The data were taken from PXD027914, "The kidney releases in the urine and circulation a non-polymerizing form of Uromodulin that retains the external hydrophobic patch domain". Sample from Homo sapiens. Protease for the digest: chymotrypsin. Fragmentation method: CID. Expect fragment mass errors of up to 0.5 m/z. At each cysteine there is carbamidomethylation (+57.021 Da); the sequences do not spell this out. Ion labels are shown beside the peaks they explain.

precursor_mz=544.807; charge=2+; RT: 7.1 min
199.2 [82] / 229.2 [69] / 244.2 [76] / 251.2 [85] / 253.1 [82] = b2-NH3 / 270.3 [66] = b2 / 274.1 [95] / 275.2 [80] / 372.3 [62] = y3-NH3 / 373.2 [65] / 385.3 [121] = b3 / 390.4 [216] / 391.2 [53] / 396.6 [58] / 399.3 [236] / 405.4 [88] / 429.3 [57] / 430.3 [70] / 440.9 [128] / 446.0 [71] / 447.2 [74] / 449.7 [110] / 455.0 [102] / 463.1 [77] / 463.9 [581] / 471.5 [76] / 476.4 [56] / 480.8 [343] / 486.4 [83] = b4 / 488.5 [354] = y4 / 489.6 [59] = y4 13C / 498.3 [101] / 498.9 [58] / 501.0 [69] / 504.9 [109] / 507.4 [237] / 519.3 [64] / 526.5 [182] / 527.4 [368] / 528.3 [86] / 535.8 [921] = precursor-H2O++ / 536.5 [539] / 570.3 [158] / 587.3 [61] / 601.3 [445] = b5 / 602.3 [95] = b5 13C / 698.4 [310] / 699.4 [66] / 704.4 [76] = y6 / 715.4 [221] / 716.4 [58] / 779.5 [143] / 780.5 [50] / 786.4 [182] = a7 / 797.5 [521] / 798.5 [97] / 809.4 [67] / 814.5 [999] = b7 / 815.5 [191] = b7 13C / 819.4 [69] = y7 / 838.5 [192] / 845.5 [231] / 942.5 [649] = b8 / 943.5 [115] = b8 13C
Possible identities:
#1 LRDTDVNKK (more likely than not, 65%)
#2 RSEIDNVKK (less likely, 20%)
The fragments do not clearly separate these candidates.
Measured neutral mass: 1087.599 Da